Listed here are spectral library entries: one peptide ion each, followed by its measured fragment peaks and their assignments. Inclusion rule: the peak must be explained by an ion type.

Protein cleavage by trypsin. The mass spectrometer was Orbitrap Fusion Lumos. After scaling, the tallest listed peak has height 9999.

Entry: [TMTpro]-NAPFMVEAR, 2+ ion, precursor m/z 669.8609
175.119   4666 "y1"
229.128   1344 "y2-NH3"
246.156   9999 "y2"
305.215   1297 "tag ion"
358.172   453 "y3-NH3"
375.196   881 "y3"
376.168   1916 "PFM internal"
391.261   1046 "a1"
419.257   4621 "b1"
447.205   533 "APFM internal"
462.299   1700 "a2"
474.264   804 "y4"
475.235   1029 "PFMV internal"
490.294   5461 "b2"
587.345   315 "b3"
604.276   1216 "PFMVE internal"
605.301   758 "y5"
660.851   682 "precursor-H2O++"
661.345   1248 "precursor-NH3++"
675.316   1070 "PFMVEA internal"
706.419   1236 "a4"
734.414   8064 "b4"
832.398   1210 "y7-NH3"
849.426   5652 "y7"
865.455   5553 "b5"
903.434   433 "y8-NH3"
920.462   3475 "y8"
964.523   2257 "b6"
1093.566   3076 "b7"
How sure: 0.99